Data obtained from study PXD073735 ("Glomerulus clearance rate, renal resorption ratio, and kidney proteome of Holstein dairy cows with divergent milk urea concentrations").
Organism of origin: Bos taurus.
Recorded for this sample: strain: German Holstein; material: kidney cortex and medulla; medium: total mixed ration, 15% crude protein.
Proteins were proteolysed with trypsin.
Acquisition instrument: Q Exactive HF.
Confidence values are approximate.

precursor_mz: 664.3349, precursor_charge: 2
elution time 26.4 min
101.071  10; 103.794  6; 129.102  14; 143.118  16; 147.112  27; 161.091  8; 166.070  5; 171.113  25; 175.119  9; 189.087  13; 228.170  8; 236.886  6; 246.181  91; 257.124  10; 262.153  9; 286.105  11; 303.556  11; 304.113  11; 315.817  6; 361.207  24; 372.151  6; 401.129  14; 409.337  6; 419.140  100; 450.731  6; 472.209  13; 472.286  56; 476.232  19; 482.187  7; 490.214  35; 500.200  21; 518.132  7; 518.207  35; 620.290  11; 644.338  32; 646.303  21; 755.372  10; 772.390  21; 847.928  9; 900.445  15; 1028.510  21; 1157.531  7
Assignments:
* 175.119 = y1
* 262.153 = y2
* 472.286 = y4
* 644.338 = y6
* 772.390 = y7
* 900.445 = y8
* 450.731 = y8++
* 1028.510 = y10
* 171.113 = b2
* 755.372 = y7-NH3
* 143.118 = a2
* 257.124 = GAQ internal
* 101.071 = imm(Q)
Sequence: VAEGAQQGDPLSR (very strong, 99%)
Elemental formula: C54H90N18O21
Matched intensity: 30%
Cleavages seen: 8 of 12
Residues the ladder does not order: V1-A2, G4-A5, G8-D9, P10-L11